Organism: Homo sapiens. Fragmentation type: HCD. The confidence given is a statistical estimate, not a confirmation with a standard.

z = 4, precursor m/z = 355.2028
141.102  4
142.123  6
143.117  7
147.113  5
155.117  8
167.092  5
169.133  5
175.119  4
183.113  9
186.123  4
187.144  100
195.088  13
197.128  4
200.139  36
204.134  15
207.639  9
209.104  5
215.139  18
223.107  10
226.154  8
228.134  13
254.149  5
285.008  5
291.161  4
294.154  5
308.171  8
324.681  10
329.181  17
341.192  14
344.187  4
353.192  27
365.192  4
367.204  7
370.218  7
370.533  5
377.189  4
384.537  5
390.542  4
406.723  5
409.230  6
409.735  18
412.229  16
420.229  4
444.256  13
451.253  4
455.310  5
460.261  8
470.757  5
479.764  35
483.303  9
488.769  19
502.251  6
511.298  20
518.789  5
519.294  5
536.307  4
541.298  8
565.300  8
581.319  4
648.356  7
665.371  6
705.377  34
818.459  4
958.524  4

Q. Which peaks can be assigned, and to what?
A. 147.11 (y(1)), 204.13 (y(2)), 341.19 (y(3)), 412.23 (y(4)), 511.30 (y(5)), 648.36 (y(6)), 324.68 (y(6)^2), 705.38 (y(7)), 353.19 (y(7)^2), 818.46 (y(8)), 409.74 (y(8)^2), 460.26 (y(9)^2), 488.77 (y(10)^2), 215.14 (b(2)), 329.18 (b(3)), 186.12 (y(2)-H2O), 451.25 (y(9)-H2O^2), 958.52 (y(10)-H2O), 479.76 (y(10)-H2O^2), 536.31 (y(11)-H2O^2), 197.13 (b(2)-H2O), 187.14 (a(2)), 167.09 (internal GH-CO), 195.09 (internal GH), 200.14 (internal IN-CO), 209.10 (internal AH), 228.13 (internal IN), 294.15 (internal GHV), 308.17 (internal IGH), 365.19 (internal GHVA)

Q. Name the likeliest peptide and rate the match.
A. TINIGTIGHVAHGK (confident)

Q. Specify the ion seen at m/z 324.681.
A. The signal at m/z 324.681 corresponds to y(6)^2, namely the last 6 residues (HVAHGK), charge 2+.

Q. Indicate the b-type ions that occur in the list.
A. b2 and b3.

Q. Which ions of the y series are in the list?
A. y1, y2, y3, y4, y5, y6, y7, y8, y9 and y10.

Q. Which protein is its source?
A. Eukaryotic translation initiation factor 2 subunit 3B (EIF2S3B, Q2VIR3), residues 41 to 54; the same sequence is also encoded elsewhere (other genes: 1).